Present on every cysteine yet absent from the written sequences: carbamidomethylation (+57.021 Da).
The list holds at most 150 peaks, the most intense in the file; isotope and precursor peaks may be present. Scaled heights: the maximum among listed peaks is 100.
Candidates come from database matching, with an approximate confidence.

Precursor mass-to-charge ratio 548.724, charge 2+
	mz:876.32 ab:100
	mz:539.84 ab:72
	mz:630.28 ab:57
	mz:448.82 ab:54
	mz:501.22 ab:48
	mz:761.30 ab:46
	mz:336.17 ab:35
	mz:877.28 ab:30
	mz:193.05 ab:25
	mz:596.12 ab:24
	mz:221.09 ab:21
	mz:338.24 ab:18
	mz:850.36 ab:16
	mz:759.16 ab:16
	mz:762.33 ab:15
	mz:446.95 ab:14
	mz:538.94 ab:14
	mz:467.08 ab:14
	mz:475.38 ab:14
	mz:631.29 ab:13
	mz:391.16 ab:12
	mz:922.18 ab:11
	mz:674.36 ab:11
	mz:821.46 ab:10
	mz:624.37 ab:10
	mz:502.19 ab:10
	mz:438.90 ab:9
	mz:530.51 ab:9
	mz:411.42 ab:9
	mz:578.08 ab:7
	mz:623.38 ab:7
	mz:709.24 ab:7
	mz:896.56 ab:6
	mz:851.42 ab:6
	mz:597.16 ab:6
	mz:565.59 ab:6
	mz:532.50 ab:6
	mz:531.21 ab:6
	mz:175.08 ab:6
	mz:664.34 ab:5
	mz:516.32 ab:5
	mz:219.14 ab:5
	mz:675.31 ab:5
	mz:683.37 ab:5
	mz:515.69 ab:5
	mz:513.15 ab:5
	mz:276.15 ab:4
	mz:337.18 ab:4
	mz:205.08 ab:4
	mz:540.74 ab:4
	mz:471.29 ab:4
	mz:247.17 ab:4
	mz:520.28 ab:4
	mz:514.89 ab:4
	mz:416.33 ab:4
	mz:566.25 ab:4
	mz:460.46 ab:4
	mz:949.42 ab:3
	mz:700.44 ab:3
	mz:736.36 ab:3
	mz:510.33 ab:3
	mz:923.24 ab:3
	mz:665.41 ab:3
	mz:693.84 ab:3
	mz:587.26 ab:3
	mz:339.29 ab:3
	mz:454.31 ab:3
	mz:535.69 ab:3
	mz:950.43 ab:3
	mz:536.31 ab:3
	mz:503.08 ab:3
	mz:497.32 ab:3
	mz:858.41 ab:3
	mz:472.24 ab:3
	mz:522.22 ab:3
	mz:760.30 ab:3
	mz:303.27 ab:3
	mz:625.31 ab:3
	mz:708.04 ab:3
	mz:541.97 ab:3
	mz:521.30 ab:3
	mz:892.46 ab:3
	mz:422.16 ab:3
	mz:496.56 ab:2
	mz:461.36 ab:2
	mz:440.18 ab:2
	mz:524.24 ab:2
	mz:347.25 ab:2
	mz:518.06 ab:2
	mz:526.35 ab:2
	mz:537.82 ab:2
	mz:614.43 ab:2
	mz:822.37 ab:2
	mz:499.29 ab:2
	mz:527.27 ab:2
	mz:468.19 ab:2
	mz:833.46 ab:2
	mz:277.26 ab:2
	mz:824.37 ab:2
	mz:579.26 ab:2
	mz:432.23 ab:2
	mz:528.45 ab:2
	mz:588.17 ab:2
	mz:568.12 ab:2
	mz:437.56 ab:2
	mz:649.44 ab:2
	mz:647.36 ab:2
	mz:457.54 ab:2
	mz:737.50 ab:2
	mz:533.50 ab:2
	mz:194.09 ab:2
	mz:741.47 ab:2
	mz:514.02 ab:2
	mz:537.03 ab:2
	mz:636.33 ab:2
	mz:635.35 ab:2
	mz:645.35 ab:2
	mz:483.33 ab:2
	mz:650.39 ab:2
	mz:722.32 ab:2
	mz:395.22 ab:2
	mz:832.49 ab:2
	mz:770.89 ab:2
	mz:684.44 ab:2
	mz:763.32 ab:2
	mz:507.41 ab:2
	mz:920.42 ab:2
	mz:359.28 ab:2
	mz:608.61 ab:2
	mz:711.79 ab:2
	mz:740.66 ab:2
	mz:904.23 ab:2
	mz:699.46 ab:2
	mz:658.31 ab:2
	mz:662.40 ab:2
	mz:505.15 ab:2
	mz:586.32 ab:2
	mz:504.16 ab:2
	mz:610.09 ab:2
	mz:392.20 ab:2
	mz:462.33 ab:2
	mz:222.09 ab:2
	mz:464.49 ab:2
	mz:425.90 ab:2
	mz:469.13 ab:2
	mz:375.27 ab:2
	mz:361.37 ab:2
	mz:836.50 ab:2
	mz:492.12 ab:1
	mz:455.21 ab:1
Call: GYDMEYYR
How sure: secure, 99%
Modified residues: none; Formula: C49H65N11O16S; Calculated mass: 1095.4331 Da; Intensity explained: 54%; Cleavages seen: 6 of 7; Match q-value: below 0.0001; Organism: Magallana gigas
Explained peaks: 175.08 y1+, 338.24 y2+, 501.22 y3+, 630.28 y4+, 761.30 y5+, 876.32 y6+, 438.90 y6++, 221.09 b2+, 336.17 b3+, 467.08 b4+, 596.12 b5+, 759.16 b6+, 922.18 b7+, 193.05 a2+, 539.84 precursor-H2O++, 468.19 b4+ isotope, 502.19 y3+ isotope, 597.16 b5+ isotope, 631.29 y4+ isotope, 760.30 b6+ isotope, 762.33 y5+ isotope, 877.28 y6+ isotope, 923.24 b7+ isotope

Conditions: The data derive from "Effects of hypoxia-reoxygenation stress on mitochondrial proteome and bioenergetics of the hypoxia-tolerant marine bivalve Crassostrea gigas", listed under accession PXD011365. The sample is from Magallana gigas. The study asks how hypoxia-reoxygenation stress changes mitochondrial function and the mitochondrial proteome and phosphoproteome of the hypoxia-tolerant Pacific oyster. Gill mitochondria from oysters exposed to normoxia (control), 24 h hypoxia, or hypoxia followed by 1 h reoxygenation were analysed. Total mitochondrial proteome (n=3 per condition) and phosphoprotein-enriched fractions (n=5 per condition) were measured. Sample conditions: material: gill mitochondria; extract: phosphoprotein-enriched mitochondrial proteins. Digestion: trypsin. Fragment tolerance: 0.5 m/z.